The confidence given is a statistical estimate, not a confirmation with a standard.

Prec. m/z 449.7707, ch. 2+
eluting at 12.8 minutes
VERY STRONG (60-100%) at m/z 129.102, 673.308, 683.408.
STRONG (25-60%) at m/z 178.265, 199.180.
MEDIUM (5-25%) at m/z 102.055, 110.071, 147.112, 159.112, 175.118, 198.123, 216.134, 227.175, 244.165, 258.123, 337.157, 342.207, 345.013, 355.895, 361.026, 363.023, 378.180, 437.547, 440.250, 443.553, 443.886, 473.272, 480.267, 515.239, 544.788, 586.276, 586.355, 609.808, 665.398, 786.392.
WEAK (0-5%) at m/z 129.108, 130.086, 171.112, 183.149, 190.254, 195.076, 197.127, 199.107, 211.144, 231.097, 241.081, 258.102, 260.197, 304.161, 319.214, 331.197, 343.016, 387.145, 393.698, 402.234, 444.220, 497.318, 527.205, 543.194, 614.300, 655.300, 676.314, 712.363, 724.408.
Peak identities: {"129.10": "y1-H2O", "130.09": "y1-NH3", "147.11": "y1", "198.12": "b2-H2O", "199.11": "b2-NH3", "216.13": "b2", "244.17": "y2", "331.20": "y3", "342.21": "y7++", "402.23": "y4", "440.25": "int(PLAAS)", "473.27": "y5", "586.36": "y6", "665.40": "y7-H2O", "683.41": "y7"}
Potential peptides:
#1 SKPLAASPK | 99%
Mods: none
Molecular formula: C40H71N11O12
Monoisotopic mass: 897.5284 Da
Error: -1.7 ppm
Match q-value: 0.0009
From protein: Microtubule associated protein 1B (MAP1B, A0A096NBM8)
Residues: 2381-2389
Precursor neutral mass: 897.527 Da

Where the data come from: Sample details: organism: Papio (baboon). Protease used: trypsin. Recorded with HCD fragmentation (instrument: Orbitrap Fusion Lumos).